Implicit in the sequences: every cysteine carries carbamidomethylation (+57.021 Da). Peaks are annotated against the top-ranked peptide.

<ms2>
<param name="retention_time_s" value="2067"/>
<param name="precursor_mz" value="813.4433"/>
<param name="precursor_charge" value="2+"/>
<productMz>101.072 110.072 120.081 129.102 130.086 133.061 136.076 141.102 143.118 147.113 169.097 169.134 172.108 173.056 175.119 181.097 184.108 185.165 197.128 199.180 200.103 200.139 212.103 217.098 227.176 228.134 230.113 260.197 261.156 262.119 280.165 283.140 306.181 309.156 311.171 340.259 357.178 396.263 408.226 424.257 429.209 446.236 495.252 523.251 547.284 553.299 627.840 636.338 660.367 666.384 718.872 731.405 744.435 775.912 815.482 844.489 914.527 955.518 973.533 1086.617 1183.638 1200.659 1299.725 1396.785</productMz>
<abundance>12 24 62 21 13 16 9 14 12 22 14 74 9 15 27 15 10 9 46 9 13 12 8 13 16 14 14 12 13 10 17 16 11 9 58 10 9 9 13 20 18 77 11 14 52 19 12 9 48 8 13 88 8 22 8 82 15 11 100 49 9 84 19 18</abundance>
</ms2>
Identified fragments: 973.53 [y9]; 731.41 [y7]; 1200.66 [y11]; 844.49 [y8]; 446.24 [y4]; 169.13 [int(PV-CO)]; 311.17 [int(PVN)]; 547.28 [y5]; 1086.62 [y10]; 660.37 [y6]; 197.13 [int(PV)]; 175.12 [y1]; 424.26 [int(PVNL)]; 1299.73 [y12]; 553.30 [int(PVNLE)]; 429.21 [y4-NH3]; 1396.79 [y13]; 228.13 [int(NL)]; 523.25 [b6-NH3]; 230.11 [b3]; 408.23 [b5-H2O]; 200.14 [int(NL-CO)]; 101.07 [a2]; 955.52 [y9-H2O]; 1183.64 [y11-NH3]; 309.16 [b4-H2O]; 636.34 [b7-NH3]; 357.18 [int(NLE)]; 212.10 [b3-H2O]; 666.38 [int(PVNLEL)]
ID: AGTPVNLELALTPSSR
Certainty: very strong
Could also be: none in contention
Modifications: none; Molecular formula: C70H120N20O24; Precursor mass error: -3.9 ppm; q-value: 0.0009; Protein match: Riboflavin synthase (A1507_01980, A0A177N325)

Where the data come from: The sample was prepared from Methylomonas sp. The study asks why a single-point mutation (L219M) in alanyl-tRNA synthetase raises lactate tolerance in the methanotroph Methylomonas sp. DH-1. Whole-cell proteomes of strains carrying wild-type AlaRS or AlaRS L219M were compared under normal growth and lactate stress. Protease used: trypsin. Spectra were acquired by HCD fragmentation; the instrument was Q Exactive Plus.